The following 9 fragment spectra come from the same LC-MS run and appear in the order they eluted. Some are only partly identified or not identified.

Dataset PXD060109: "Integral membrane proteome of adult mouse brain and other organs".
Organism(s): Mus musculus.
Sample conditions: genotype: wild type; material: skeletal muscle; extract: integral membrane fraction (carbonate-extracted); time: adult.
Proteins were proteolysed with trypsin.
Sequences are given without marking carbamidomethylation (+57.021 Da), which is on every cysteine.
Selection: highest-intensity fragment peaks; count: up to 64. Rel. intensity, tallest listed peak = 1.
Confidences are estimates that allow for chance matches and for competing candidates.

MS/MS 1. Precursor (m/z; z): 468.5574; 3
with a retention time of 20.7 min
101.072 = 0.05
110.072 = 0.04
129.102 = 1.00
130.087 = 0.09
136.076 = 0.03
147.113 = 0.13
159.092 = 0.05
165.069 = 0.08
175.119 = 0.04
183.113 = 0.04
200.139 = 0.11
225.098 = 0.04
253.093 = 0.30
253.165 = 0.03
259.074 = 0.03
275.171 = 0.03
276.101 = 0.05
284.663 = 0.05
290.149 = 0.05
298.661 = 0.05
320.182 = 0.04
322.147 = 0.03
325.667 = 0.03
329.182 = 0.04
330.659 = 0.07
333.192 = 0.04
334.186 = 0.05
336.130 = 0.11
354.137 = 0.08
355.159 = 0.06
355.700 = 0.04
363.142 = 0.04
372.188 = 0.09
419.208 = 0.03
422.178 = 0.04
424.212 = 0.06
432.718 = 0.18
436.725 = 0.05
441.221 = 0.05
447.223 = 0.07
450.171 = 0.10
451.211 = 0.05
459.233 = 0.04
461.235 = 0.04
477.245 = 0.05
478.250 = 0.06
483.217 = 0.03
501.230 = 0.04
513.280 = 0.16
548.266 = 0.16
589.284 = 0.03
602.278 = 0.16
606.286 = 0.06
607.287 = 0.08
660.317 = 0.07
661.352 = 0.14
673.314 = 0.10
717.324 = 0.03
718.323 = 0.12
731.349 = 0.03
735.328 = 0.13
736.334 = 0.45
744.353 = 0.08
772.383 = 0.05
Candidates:
1. IRDQM(ox)AATEQD(-h2o)K - 0.85
Theoretical neutral mass: 1402.6511 Da; Error: -0.5 ppm; Protein's organism: Mus musculus
Assignments:
y1-H2O+ 129.102
y5+ 602.278
b4+ 513.280
y1+ 147.113
y6+ 673.314
y3+ 372.188
y1-NH3+ 130.087
y7+ 744.353
p-CH4SO+++ 447.223
b5++ 330.659
b5+ 660.317
y3-NH3+ 355.159
Q immonium 101.072
y4+ 501.230
y4-H2O+ 483.217
b2-NH3+ 253.165
b6+ 731.349
b5-NH3++ 322.147

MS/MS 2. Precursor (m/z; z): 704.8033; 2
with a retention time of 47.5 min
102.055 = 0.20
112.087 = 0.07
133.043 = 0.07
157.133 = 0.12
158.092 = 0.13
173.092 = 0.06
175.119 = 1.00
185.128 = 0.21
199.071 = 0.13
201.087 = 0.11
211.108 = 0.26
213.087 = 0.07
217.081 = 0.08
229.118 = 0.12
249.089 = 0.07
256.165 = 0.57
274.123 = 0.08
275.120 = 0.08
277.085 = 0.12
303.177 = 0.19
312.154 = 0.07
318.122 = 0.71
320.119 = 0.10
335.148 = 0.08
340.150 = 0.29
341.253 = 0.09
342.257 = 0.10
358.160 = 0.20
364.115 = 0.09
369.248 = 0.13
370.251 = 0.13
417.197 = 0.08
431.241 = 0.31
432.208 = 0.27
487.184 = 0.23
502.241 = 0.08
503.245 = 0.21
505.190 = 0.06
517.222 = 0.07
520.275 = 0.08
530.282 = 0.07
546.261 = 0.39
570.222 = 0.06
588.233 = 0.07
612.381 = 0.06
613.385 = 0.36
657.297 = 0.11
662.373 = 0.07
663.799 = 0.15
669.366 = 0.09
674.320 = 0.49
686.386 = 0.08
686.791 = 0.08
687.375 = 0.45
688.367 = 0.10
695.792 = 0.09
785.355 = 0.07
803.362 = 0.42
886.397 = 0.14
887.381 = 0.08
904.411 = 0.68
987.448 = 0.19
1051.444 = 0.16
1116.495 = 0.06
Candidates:
1. (fo)-LSEM(ox)TEQDQQR - 0.80
2. LS(fo)EM(ox)TEQDQQR - 0.05
The site of the modification is ambiguous.
Protein's organism: Mus musculus
Assignments, assuming the first:
y1+ 175.119
y7+ 904.411
y5+ 674.320
y6+ 803.362
y4+ 546.261
b3-H2O+ 340.150
b2-H2O+ 211.108
b4-H2O+ 487.184
b3+ 358.160
E immonium 102.055
y8-CH4SO+ 987.448
y2+ 303.177
y8+ 1051.444
y7-H2O+ 886.397
SE-H2O internal 199.071
y1-NH3+ 158.092
b2+ 229.118
EM(ox) internal 277.085
y5-NH3+ 657.297
SEM(ox) internal 364.115
p-H2O++ 695.792
y7-NH3+ 887.381
SE internal 217.081
y8-H2O++ 517.222
b5-H2O+ 588.233
y6-H2O+ 785.355
M(ox)T internal 249.089
R-NH3 immonium 112.087
y9-CH4SO+ 1116.495
b4+ 505.190

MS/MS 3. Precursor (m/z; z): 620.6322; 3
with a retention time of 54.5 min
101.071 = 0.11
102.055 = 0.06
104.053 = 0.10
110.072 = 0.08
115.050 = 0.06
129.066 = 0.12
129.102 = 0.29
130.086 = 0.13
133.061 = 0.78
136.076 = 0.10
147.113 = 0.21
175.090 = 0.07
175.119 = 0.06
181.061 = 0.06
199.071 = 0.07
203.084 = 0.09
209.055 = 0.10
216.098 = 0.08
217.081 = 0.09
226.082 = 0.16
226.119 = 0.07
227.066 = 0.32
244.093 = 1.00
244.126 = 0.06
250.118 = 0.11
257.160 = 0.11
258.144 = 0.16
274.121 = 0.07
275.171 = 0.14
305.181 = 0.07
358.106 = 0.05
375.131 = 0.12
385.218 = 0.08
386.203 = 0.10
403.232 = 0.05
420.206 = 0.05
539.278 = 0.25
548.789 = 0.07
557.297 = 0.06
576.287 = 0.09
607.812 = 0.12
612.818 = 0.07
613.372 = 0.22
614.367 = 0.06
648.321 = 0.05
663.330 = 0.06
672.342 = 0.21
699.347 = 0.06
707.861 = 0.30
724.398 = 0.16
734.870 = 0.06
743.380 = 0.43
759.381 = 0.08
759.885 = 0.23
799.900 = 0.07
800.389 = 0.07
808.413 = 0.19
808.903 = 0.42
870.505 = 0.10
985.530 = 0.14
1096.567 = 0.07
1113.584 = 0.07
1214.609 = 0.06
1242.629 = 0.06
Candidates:
1. DQMAATEQDKT(fo)PLQQK - 0.90
Theoretical neutral mass: 1858.8731 Da; Error: +0.9 ppm; Protein's organism: Mus musculus
Assignments:
b2+ 244.093
y13++ 743.380
y14++ 808.903
b2-NH3+ 227.066
y12++ 707.861
y1-H2O+ 129.102
y5+ 613.372
y1+ 147.113
y11++ 672.342
y2-NH3+ 258.144
b2-H2O+ 226.082
y6-H2O+ 724.398
y8+ 985.530
y2+ 275.171
y1-NH3+ 130.086
b3+ 375.131
y2-H2O+ 257.160
Q immonium 101.071
y7+ 870.505
y3-NH3+ 386.203
M immonium 104.053
MA internal 203.084
a2+ 216.098
y3-H2O+ 385.218
y9-NH3+ 1096.567
y10-H2O++ 612.818
y9-NH3++ 548.789
y14-NH3++ 800.389
y14-H2O++ 799.900
MA-CO internal 175.090
MAA internal 274.121
y9+ 1113.584
y13-NH3++ 734.870
y12-NH3++ 699.347
E immonium 102.055
y10+ 1242.629
y9++ 557.297
b3-NH3+ 358.106
y3+ 403.232

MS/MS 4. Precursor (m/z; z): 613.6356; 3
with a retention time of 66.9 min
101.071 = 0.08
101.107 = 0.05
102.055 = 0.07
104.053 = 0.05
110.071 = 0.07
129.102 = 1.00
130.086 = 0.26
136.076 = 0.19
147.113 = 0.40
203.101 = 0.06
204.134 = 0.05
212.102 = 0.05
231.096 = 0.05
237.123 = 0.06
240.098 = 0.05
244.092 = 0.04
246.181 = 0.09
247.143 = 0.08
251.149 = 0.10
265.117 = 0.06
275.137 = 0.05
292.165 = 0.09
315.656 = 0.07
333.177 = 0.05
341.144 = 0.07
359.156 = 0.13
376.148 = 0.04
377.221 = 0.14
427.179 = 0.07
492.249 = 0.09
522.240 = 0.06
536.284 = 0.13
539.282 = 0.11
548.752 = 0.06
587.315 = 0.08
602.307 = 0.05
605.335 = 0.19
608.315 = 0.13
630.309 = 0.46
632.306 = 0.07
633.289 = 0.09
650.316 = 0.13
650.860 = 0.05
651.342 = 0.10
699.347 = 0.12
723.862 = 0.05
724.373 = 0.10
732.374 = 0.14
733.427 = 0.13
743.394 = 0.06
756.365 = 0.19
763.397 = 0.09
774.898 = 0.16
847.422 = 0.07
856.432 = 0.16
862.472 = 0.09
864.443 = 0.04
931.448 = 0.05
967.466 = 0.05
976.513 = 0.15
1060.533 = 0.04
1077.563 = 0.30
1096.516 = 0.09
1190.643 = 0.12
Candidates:
1. HLEK(fo)YGPNELPAEEGK - 0.60
2. (fo)-HLEKYGPNELPAEEGK - 0.25
The site of the modification is ambiguous.
Protein's organism: Mus musculus
Assignments, assuming the first:
y1-H2O+ 129.102
y6+ 630.309
y1+ 147.113
y1-NH3+ 130.086
b6+ 756.365
Y immonium 136.076
b4+ 536.284
b5+ 699.347
b2+ 251.149
b9+ 1096.516
E immonium 102.055
y6++ 315.656
PAEE internal 427.179
PNE internal 341.144
H immonium 110.071
y7+ 743.394
b9++ 548.752
K immonium 101.107
b8+ 967.466
y2+ 204.134
y3+ 333.177

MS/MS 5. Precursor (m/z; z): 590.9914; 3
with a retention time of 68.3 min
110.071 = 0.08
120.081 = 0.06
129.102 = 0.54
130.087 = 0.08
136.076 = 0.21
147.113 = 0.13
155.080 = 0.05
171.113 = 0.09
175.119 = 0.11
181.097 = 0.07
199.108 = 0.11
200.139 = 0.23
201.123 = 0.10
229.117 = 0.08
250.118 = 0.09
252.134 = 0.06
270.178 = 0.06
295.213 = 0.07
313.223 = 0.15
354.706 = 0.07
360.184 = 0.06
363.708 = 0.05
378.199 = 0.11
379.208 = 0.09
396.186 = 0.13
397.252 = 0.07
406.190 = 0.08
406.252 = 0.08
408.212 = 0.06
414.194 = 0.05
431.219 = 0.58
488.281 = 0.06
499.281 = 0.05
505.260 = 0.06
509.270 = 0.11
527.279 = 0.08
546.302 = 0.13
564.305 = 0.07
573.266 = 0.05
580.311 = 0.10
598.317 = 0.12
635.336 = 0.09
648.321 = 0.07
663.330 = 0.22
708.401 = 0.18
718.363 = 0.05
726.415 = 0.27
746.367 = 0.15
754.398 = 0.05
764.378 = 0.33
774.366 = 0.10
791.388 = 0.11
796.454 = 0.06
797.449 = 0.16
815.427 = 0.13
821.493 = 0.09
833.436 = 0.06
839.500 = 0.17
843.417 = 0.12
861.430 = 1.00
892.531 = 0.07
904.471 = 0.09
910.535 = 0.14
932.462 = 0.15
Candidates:
1. AKIPGTGTLAPTASVS(fo)GSK - 0.30
2. AKIPGTGTLAPTASVSGS(fo)K - 0.30
3. AKIPGTGTLAPT(fo)ASVSGSK - 0.15
4. AKIPGTGTLAPTAS(fo)VSGSK - 0.10
The site of the modification is ambiguous.
Protein's organism: Mus musculus
Assignments, assuming the first:
y9+ 861.430
y9++ 431.219
y1-H2O+ 129.102
y8+ 764.378
b8+ 726.415
b2+ 200.139
y7+ 663.330
b8-H2O+ 708.401
b9+ 839.500
b3+ 313.223
y8-H2O+ 746.367
y10+ 932.462
b10+ 910.535
b12-NH3++ 546.302
y1+ 147.113
y9-H2O+ 843.417
PT internal 199.108
PT-CO internal 171.113
b9-H2O+ 821.493
y1-NH3+ 130.087
y4+ 406.190
PGTGTL internal 527.279
b3-H2O+ 295.213
b8-H2O++ 354.706
b10-H2O+ 892.531
PT-H2O internal 181.097
y5+ 505.260
PG internal 155.080
b8++ 363.708

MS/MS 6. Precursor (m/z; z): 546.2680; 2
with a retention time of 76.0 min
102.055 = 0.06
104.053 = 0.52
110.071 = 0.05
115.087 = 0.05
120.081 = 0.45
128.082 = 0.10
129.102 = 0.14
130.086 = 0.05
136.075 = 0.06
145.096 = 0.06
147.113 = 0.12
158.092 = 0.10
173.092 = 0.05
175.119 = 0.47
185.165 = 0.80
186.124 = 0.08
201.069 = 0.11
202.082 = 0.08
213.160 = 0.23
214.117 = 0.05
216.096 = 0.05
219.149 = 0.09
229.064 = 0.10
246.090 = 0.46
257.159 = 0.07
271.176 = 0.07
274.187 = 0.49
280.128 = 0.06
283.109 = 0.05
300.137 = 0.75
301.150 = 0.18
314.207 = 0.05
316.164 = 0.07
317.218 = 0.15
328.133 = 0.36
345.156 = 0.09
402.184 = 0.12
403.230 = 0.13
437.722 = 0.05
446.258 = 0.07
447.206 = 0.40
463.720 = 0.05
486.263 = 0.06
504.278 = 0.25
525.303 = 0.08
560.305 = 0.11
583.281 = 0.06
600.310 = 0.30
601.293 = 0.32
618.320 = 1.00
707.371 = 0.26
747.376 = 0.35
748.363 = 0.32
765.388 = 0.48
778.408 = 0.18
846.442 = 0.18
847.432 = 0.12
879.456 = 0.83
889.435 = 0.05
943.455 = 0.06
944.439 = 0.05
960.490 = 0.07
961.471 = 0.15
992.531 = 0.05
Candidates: unassigned

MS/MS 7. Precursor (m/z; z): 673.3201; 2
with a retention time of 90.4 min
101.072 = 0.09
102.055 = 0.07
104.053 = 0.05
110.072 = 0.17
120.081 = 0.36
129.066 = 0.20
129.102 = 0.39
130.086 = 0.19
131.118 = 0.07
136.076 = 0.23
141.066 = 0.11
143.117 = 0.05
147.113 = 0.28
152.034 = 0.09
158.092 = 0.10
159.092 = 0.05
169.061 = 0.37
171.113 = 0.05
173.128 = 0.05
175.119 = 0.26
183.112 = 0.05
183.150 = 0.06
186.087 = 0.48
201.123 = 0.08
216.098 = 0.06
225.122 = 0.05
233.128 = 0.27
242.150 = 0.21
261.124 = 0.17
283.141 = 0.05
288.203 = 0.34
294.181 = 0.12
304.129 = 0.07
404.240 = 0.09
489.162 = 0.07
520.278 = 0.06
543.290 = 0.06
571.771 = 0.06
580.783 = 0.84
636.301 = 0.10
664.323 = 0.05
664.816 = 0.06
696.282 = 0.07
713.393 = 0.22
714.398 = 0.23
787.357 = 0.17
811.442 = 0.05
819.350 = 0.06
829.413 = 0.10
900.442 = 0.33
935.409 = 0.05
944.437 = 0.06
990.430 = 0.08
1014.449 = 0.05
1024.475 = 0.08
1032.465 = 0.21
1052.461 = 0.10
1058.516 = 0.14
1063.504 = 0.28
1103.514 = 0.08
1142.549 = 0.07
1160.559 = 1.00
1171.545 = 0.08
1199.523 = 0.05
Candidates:
1. GQPYIDEVGAFK plus a sodium ion in place of a proton (+21.982 Da), site not determined - 0.90
Protein's organism: Mus musculus
Assignments:
y10+ 1160.559
y10++ 580.783
b2+ 186.087
y1-H2O+ 129.102
b2-NH3+ 169.061
F immonium 120.081
y8+ 900.442
y1+ 147.113
y9+ 1063.504
PY-CO internal 233.128
Y immonium 136.076
GA internal 129.066
y1-NH3+ 130.086
PY internal 261.124
y7+ 787.357
y2+ 294.181
b10+ 1052.461
a2+ 158.092
y11-NH3++ 636.301
Q immonium 101.072
a10+ 1024.475
a11+ 1171.545
y10-H2O+ 1142.549
E immonium 102.055
p-NH3++ 664.816
b11+ 1199.523
p-H2O++ 664.323
b3+ 283.141

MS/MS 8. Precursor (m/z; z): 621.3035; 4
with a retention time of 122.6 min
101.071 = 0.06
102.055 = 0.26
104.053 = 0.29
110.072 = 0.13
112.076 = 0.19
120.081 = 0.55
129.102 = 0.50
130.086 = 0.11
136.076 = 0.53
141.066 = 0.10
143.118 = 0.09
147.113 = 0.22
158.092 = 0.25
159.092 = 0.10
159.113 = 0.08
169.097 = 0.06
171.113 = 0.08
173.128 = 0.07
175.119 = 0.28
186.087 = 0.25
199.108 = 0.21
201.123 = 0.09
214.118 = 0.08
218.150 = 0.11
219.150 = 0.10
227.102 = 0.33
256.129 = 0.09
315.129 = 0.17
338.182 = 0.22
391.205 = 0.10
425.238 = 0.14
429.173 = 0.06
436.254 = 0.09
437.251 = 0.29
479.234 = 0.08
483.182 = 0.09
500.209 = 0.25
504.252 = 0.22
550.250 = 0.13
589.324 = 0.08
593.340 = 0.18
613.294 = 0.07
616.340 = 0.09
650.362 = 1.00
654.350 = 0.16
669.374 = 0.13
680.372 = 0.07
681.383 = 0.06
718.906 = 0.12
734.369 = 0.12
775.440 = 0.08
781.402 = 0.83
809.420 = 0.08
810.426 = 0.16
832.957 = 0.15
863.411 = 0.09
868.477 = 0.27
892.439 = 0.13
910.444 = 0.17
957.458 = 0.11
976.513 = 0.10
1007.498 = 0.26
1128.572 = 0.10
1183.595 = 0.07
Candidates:
1. NAENAIEALKEYEPEMGK(fo)VYR - 0.90
Theoretical neutral mass: 2481.1846 Da; Error: +0.1 ppm
Assignments:
y5+ 650.362
y6+ 781.402
Y immonium 136.076
EP internal 227.102
M immonium 104.053
y3+ 437.251
y1+ 175.119
E immonium 102.055
y8+ 1007.498
b5+ 500.209
b2+ 186.087
a2+ 158.092
y8++ 504.252
y2+ 338.182
EP-CO internal 199.108
y4+ 593.340
b3+ 315.129
y7+ 910.444
KEYE internal 550.250
y7-H2O+ 892.439
y6++ 391.205
b5-NH3+ 483.182
GK(fo) internal 214.118
b11+ 1183.595
b6+ 613.294
b4+ 429.173

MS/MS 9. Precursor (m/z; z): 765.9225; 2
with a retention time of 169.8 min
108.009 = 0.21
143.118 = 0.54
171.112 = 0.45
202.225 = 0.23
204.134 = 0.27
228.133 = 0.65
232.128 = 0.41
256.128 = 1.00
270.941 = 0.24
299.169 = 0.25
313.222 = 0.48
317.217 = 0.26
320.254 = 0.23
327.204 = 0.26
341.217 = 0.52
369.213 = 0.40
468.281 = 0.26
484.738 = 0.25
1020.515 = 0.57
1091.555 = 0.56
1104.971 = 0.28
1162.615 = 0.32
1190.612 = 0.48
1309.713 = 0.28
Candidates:
1. AVGIVATTGVS(fo)TEIGK - 0.15
2. AVGIVAT(fo)TGVSTEIGK - 0.10
3. AVGIVATT(fo)GVSTEIGK - 0.10
4. AVGIVATTGVST(fo)EIGK - 0.10
The site of the modification is ambiguous.
Assignments, assuming the first:
b3+ 228.133
y10+ 1020.515
y11+ 1091.555
a2+ 143.118
b4+ 341.217
a4+ 313.222
y12+ 1190.612
b2+ 171.112
y2+ 204.134
y3+ 317.217